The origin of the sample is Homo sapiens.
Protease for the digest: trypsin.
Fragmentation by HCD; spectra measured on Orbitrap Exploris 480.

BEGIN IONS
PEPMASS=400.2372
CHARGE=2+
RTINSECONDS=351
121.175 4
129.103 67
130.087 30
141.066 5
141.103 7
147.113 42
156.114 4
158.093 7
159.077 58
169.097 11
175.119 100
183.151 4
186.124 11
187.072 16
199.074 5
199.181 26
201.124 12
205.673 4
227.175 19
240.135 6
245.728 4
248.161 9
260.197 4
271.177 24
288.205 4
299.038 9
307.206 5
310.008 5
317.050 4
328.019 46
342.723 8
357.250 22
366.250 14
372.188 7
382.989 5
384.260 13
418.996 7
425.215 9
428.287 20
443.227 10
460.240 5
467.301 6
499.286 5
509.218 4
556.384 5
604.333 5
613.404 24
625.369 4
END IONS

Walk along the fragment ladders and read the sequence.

The precursor appears at m/z 400.2372 with charge 2+; its neutral mass is 798.460 Da.

y series read C-terminus first; origin at water plus a proton (19.018):
y1 147.113: +128.095 = K
y2 260.197: +113.084 = L/I
y3 357.250: +97.053 = P
y4 428.287: +71.037 = A
y5 556.384: +128.097 = K
y6 613.404: +57.020 = G
Delta mass, final y ion to intact peptide (MH+): 186.06 = possibly W, or A + D, or E + G (order not shown)

b ladder from the N-terminus, baseline proton = 1.007:
b(n) 187.072: +186.065 = possibly W, or A + D, or E + G (order not shown)
b(n) 372.188: +185.116 = possibly G + K (order not shown)
b(n) 443.227: +71.039 = A
Remainder from the last b ion to MH+ minus water: 338.23 = unidentified residues

What the steps support is [186.065]GKAPLK; they leave the rest open. I and L are not distinguished.

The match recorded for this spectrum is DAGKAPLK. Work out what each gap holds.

The gap of 186.065 is DA, calculated 186.064.
Total: 798.460 Da calculated, 798.460 Da from the precursor.

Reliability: 0.99
Peak labels:
147.113  y1
260.197  y2
357.250  y3
428.287  y4
556.384  y5
613.404  y6
307.206  y6²⁺
342.723  y7²⁺
187.072  b2
372.188  b4
443.227  b5
129.103  y1-H2O
130.087  y1-NH3
425.215  b5-H2O
159.077  a2